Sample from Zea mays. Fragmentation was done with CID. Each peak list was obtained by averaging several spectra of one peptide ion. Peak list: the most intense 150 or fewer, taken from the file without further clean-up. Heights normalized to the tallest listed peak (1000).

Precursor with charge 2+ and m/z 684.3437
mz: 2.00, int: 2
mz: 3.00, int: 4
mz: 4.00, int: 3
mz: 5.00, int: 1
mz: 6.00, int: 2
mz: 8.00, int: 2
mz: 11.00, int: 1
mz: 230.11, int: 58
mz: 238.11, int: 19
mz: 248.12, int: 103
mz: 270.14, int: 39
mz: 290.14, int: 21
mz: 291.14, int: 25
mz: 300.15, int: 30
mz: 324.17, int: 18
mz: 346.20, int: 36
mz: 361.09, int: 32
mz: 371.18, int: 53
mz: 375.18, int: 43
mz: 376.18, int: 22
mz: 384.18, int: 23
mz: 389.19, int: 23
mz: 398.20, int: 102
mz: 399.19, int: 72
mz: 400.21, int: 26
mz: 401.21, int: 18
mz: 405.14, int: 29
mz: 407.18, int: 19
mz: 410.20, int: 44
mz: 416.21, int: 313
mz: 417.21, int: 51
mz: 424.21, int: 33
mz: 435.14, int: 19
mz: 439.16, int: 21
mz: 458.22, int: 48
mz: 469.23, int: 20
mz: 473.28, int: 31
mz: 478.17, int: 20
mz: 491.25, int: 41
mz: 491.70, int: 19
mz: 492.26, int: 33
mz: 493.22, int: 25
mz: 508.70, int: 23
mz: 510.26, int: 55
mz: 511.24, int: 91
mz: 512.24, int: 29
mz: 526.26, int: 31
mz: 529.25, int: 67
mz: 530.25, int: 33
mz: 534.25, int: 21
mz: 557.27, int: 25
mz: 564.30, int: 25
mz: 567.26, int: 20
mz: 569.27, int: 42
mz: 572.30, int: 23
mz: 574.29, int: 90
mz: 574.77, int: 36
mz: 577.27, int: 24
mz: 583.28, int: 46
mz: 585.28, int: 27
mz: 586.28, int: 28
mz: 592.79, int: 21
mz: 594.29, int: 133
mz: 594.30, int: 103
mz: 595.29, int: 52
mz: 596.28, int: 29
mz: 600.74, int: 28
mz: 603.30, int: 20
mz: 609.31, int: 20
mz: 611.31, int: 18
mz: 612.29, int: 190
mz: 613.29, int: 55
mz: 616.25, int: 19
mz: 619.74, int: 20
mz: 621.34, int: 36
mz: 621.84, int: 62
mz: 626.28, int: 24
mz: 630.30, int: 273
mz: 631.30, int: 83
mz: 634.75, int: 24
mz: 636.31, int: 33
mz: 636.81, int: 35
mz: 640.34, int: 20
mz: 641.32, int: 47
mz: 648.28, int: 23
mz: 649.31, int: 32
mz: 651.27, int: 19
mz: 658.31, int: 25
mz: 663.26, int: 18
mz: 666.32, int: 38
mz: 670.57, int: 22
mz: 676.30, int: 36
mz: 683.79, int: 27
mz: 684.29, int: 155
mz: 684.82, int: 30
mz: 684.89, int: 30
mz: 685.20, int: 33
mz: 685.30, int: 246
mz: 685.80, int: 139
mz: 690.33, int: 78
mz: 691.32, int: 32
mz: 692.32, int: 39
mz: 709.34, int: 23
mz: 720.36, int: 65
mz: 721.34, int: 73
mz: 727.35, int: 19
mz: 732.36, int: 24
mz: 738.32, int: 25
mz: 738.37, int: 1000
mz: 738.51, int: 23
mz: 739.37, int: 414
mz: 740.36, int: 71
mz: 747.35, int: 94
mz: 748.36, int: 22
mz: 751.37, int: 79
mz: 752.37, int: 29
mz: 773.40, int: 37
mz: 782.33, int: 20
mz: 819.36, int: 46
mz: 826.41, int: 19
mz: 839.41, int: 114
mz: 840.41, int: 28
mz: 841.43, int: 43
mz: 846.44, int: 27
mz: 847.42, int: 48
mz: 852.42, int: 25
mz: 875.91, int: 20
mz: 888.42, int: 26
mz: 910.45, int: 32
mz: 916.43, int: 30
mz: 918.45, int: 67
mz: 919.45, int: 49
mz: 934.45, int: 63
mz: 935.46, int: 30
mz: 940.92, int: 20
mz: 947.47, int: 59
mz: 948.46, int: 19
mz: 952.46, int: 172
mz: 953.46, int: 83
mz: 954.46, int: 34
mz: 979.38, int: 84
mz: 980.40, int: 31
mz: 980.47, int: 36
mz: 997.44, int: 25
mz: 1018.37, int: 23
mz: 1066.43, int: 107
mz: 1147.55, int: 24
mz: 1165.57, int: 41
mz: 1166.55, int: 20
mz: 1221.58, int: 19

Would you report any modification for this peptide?
No, none to report.

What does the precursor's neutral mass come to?
1366.673 Da, obtained as 2 × (m/z − 1.00728).

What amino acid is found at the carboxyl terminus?
Glutamine (Q)

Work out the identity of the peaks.
248.12	y2
416.21	y4
641.32	y6
738.37	y7
839.41	y8
910.45	y9
1165.57	y12
300.15	b3
371.18	b4
458.22	b5
529.25	b6
630.30	b7
727.35	b8
952.46	b10
1221.58	b13
230.11	y2-H2O
398.20	y4-H2O
399.19	y4-NH3
526.26	y5-H2O
720.36	y7-H2O
721.34	y7-NH3
980.47	y10-NH3
1147.55	y12-H2O
511.24	b6-H2O
612.29	b7-H2O
709.34	b8-H2O
934.45	b10-H2O
491.25	internal PPQPA
417.21	y4 isotope
530.25	b6 isotope
613.29	b7-H2O isotope
631.30	b7 isotope
739.37	y7 isotope
740.36	y7 2nd isotope
840.41	y8 isotope
935.46	b10-H2O isotope
953.46	b10 isotope
954.46	b10 2nd isotope

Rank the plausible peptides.
TTPASATPPQPATQ
Reliability: very high, 99%
Alternative assignments: n/a

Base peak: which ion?
m/z 738.37 corresponds to y7, i.e. the last 7 residues (PPQPATQ), charge 1+.

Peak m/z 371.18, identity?
m/z 371.18, ion b4, the first 4 residues (TTPA), charge 1+.

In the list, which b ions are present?
b3, b4, b5, b6, b7, b8, b10 and b13.

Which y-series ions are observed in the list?
y2, y4, y6, y7, y8, y9 and y12.